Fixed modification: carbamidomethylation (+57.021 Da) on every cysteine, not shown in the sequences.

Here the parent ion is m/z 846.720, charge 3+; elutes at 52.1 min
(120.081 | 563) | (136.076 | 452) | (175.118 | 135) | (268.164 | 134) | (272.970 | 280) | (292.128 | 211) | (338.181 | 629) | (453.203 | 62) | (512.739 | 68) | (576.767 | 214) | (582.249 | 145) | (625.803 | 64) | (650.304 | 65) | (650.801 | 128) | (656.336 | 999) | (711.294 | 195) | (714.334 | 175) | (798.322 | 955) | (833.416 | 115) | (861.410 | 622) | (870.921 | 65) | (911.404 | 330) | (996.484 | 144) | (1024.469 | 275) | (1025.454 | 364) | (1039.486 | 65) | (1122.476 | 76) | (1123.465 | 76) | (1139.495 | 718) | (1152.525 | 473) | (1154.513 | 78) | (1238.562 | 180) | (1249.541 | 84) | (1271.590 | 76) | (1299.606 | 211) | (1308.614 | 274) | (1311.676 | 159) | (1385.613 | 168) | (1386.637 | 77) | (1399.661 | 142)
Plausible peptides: {"LDREEAFYQFVNNLSEEDYR picked at isotope +1": "90%"}
Chemical formula: C112H161N29O39 | Share of listed intensity explained: 73% | Backbone bonds with an ion: 14 of 19 | Order not fixed by the main ion series: L1-A6
Labelled peaks: immonium F (120.081), immonium Y (136.076), y1 (175.118), int. YQ (292.128), y2 (338.181), y3 (453.203), b8^2+ (512.739), b9^2+ (576.767), y4 (582.249), b10^2+ (650.304), b10^2+ isotope (650.801), y5 (711.294), b6 (714.334), y6 (798.322), a7 (833.416), b7 (861.410), y7 (911.404), b8 (1024.469), y8 (1025.454), y9-17 (1122.476), y9 (1139.495), b9 (1152.525), y10 (1238.562), b10 (1299.606), y11 (1385.613)

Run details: The sample was obtained from Homo sapiens. The digest was prepared with trypsin. Fragmentation: HCD.